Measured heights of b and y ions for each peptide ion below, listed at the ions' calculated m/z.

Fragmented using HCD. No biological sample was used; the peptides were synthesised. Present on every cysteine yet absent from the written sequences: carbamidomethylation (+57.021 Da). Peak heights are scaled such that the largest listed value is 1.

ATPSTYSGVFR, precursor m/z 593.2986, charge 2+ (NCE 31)
* 173.092 0.30 <b2+>
* 175.119 0.44 <y1+>
* 322.187 0.05 <y2+>
* 357.177 0.03 <b4+>
* 364.690 0.01 <y6++>
* 478.277 0.26 <y4+>
* 507.256 1.00 <y9++>
* 557.780 0.02 <y10++>
* 565.309 0.40 <y5+>
* 728.373 0.43 <y6+>
* 829.420 0.53 <y7+>
* 916.452 0.61 <y8+>
* 1013.505 0.43 <y9+>

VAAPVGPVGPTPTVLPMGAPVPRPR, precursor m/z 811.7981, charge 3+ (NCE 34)
* 171.113 0.34 <b2+>
* 175.119 0.25 <y1+>
* 242.150 0.17 <b3+>
* 272.172 0.12 <y2+>
* 339.203 0.07 <b4+>
* 361.227 0.04 <y6++>
* 438.271 0.04 <b5+>
* 495.293 0.07 <b6+>
* 525.326 0.04 <y4+>
* 539.303 0.21 <y10++>
* 595.845 0.06 <y11++>
* 721.447 0.13 <y6+>
* 744.429 0.37 <y14++>
* 794.953 0.06 <y15++>
* 843.480 0.49 <y16++>
* 849.505 0.05 <y8+>
* 871.990 0.96 <y17++>
* 921.525 0.17 <y18++>
* 970.051 0.88 <y19++>
* 998.562 1.00 <y20++>
* 1048.096 0.30 <y21++>
* 1077.599 0.27 <y10+>
* 1096.622 0.31 <y22++>
* 1132.141 0.09 <y23++>
* 1167.659 0.04 <y24++>
* 1190.683 0.05 <y11+>
* 1487.852 0.05 <y14+>

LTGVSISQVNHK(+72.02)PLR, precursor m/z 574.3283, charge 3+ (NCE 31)
* 175.119 0.24 <y1+>
* 215.139 0.59 <b2+>
* 272.160 0.08 <b3+>
* 288.203 0.05 <y2+>
* 361.719 0.01 <y5++>
* 371.229 0.03 <b4+>
* 385.256 0.50 <y3+>
* 418.741 0.04 <y6++>
* 458.261 0.01 <b5+>
* 468.275 0.10 <y7++>
* 532.304 0.06 <y8++>
* 568.807 0.01 <b11++>
* 575.820 0.48 <y9++>
* 585.372 0.20 <y4+>
* 632.362 0.32 <y10++>
* 658.377 0.01 <b7+>
* 668.865 0.01 <b12++>
* 675.878 0.79 <y11++>
* 717.391 0.01 <b13++>
* 722.431 0.13 <y5+>
* 725.412 0.20 <y12++>
* 753.923 1.00 <y13++>
* 786.436 0.01 <b8+>
* 804.447 0.41 <y14++>
* 836.474 0.31 <y6+>
* 935.542 0.20 <y7+>
* 1063.601 0.08 <y8+>
* 1136.606 0.01 <b11+>
* 1150.633 0.28 <y9+>
* 1263.717 0.02 <y10+>
* 1350.749 0.02 <y11+>

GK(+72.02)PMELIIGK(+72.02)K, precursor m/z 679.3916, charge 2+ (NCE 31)
* 147.113 0.12 <y1+>
* 258.145 0.68 <b2+>
* 308.144 0.01 <b5++>
* 347.229 0.07 <y2+>
* 355.198 0.04 <b3+>
* 404.250 0.27 <y3+>
* 436.776 0.01 <y7++>
* 486.238 0.02 <b4+>
* 502.296 0.01 <y8++>
* 506.281 0.01 <b9++>
* 517.334 0.35 <y4+>
* 550.823 0.45 <y9++>
* 630.419 0.16 <y5+>
* 650.881 0.02 <y10++>
* 728.365 0.03 <b6+>
* 743.503 0.13 <y6+>
* 841.449 0.04 <b7+>
* 872.545 0.34 <y7+>
* 954.533 0.08 <b8+>
* 1003.586 0.16 <y8+>
* 1100.638 1.00 <y9+>

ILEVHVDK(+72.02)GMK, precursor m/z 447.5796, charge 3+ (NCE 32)
* 147.113 0.33 <y1+>
* 227.175 0.18 <b2+>
* 278.153 0.05 <y2+>
* 296.676 0.01 <b5++>
* 335.175 0.16 <y3+>
* 346.211 0.01 <b6++>
* 356.218 0.01 <b3+>
* 443.726 0.90 <y7++>
* 455.286 0.02 <b4+>
* 493.260 0.44 <y8++>
* 503.782 0.01 <b8++>
* 535.291 0.37 <y4+>
* 557.782 0.36 <y9++>
* 592.345 0.01 <b5+>
* 614.324 1.00 <y10++>
* 650.318 0.40 <y5+>
* 749.386 0.50 <y6+>
* 886.445 0.35 <y7+>
* 985.514 0.11 <y8+>
* 1063.578 0.01 <b9+>
* 1114.556 0.02 <y9+>

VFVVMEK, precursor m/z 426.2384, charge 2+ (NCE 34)
* 147.113 0.83 <y1+>
* 247.144 0.73 <b2+>
* 276.155 0.57 <y2+>
* 346.213 0.25 <b3+>
* 407.196 1.00 <y3+>
* 506.264 0.62 <y4+>
* 576.321 0.19 <b5+>
* 605.333 0.61 <y5+>
* 752.401 0.39 <y6+>

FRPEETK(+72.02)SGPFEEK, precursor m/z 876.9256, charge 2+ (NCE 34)
* 147.113 0.41 <y1+>
* 276.155 0.38 <y2+>
* 304.177 0.55 <b2+>
* 405.198 0.12 <y3+>
* 480.743 0.16 <b7++>
* 530.272 0.23 <b4+>
* 649.319 0.23 <y5+>
* 659.315 0.27 <b5+>
* 706.341 0.29 <y6+>
* 760.362 0.16 <b6+>
* 793.373 0.24 <y7+>
* 960.479 0.45 <b7+>
* 1047.510 0.41 <b8+>
* 1094.536 0.16 <y9+>
* 1104.532 1.00 <b9+>
* 1201.585 0.12 <b10+>
* 1348.653 0.35 <b11+>
* 1449.674 0.65 <y12+>
* 1477.696 0.64 <b12+>
* 1606.738 0.25 <b13+>

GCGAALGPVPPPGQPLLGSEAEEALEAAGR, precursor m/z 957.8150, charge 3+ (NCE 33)
* 175.119 0.36 <y1+>
* 232.140 0.18 <y2+>
* 252.132 0.05 <y5++>
* 303.178 0.17 <y3+>
* 374.215 0.35 <y4+>
* 417.155 0.10 <b5+>
* 503.257 0.38 <y5+>
* 530.239 0.25 <b6+>
* 587.261 0.13 <b7+>
* 616.341 0.24 <y6+>
* 687.378 0.48 <y7+>
* 783.382 0.58 <b9+>
* 806.912 0.16 <y16++>
* 816.421 0.34 <y8+>
* 880.435 0.45 <b10+>
* 945.464 0.42 <y9+>
* 947.979 0.08 <y19++>
* 996.505 0.36 <y20++>
* 1016.501 0.52 <y10+>
* 1045.032 0.38 <y21++>
* 1131.562 0.15 <b13+>
* 1145.543 0.18 <y11+>
* 1232.575 0.28 <y12+>
* 1259.620 0.57 <b14+>
* 1289.597 1.00 <y13+>
* 1402.681 0.38 <y14+>
* 1469.757 0.09 <b16+>
* 1612.818 0.28 <y16+>

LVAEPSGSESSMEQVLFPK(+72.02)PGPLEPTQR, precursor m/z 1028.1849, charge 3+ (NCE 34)
* 175.119 0.10 <y1+>
* 213.160 0.12 <b2+>
* 284.197 0.09 <b3+>
* 303.178 0.02 <y2+>
* 413.239 0.13 <b4+>
* 420.732 0.04 <y7++>
* 449.243 0.02 <y8++>
* 497.769 0.12 <y9++>
* 501.278 0.32 <y4+>
* 597.828 0.02 <y10++>
* 630.321 0.08 <y5+>
* 646.354 0.07 <y11++>
* 719.888 0.05 <y12++>
* 741.378 0.04 <b8+>
* 743.405 0.02 <y6+>
* 840.457 0.06 <y7+>
* 870.420 0.04 <b9+>
* 897.479 0.09 <y8+>
* 957.452 0.02 <b10+>
* 994.532 0.91 <y9+>
* 1044.484 0.08 <b11+>
* 1175.525 0.08 <b12+>
* 1194.648 0.06 <y10+>
* 1291.700 1.00 <y11+>
* 1304.568 0.08 <b13+>
* 1432.626 0.07 <b14+>
* 1438.769 0.16 <y12+>
* 1531.694 0.03 <b15+>
* 1551.853 0.08 <y13+>

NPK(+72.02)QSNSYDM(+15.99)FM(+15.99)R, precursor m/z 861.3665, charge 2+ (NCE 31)
* 175.119 0.38 <y1+>
* 212.103 0.15 <b2+>
* 322.154 0.09 <y2+>
* 412.219 1.00 <b3+>
* 469.223 0.12 <y3+>
* 491.194 0.06 <y7++>
* 540.278 0.17 <b4+>
* 616.258 0.25 <y4+>
* 627.310 0.15 <b5+>
* 731.285 0.21 <y5+>
* 741.353 0.06 <b6+>
* 804.345 0.59 <y12++>
* 894.348 0.19 <y6+>
* 981.380 0.27 <y7+>
* 1095.423 0.26 <y8+>
* 1182.455 0.99 <y9+>
* 1310.514 0.36 <y10+>
* 1510.630 0.12 <y11+>

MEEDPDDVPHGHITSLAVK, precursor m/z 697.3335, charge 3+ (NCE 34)
* 147.113 0.59 <y1+>
* 246.181 0.23 <y2+>
* 261.090 1.00 <b2+>
* 317.218 0.17 <y3+>
* 390.133 0.25 <b3+>
* 505.160 0.16 <b4+>
* 517.334 0.13 <y5+>
* 531.806 0.12 <y10++>
* 580.333 0.41 <y11++>
* 618.382 0.18 <y6+>
* 629.867 0.11 <y12++>
* 687.380 0.09 <y13++>
* 731.466 0.08 <y7+>
* 793.420 0.28 <y15++>
* 925.547 0.23 <y9+>
* 1159.658 0.72 <y11+>

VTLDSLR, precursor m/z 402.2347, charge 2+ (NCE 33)
* 175.119 1.00 <y1+>
* 201.123 0.20 <b2+>
* 288.203 0.12 <y2+>
* 375.235 0.60 <y3+>
* 490.262 0.48 <y4+>
* 603.346 0.71 <y5+>
* 704.394 0.60 <y6+>

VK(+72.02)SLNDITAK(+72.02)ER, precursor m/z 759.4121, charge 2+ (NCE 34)
* 175.119 0.13 <y1+>
* 300.192 0.34 <b2+>
* 304.162 0.06 <y2+>
* 387.224 0.18 <b3+>
* 500.308 0.01 <b4+>
* 504.278 0.06 <y3+>
* 575.315 0.10 <y4+>
* 676.362 0.27 <y5+>
* 709.878 0.01 <y11++>
* 729.378 0.01 <b6+>
* 789.446 0.23 <y6+>
* 904.473 0.17 <y7+>
* 1018.516 0.35 <y8+>
* 1131.600 0.21 <y9+>
* 1218.632 1.00 <y10+>
* 1418.749 0.02 <y11+>

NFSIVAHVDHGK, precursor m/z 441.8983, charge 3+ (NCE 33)
* 147.113 0.40 <y1+>
* 204.134 0.44 <y2+>
* 262.119 0.07 <b2+>
* 341.193 0.86 <y3+>
* 346.677 1.00 <y6++>
* 382.196 0.85 <y7++>
* 456.220 0.41 <y4+>
* 488.272 0.40 <y9++>
* 492.251 0.10 <b9++>
* 531.788 0.10 <y10++>
* 555.289 0.68 <y5+>
* 692.347 0.53 <y6+>
* 763.385 0.76 <y7+>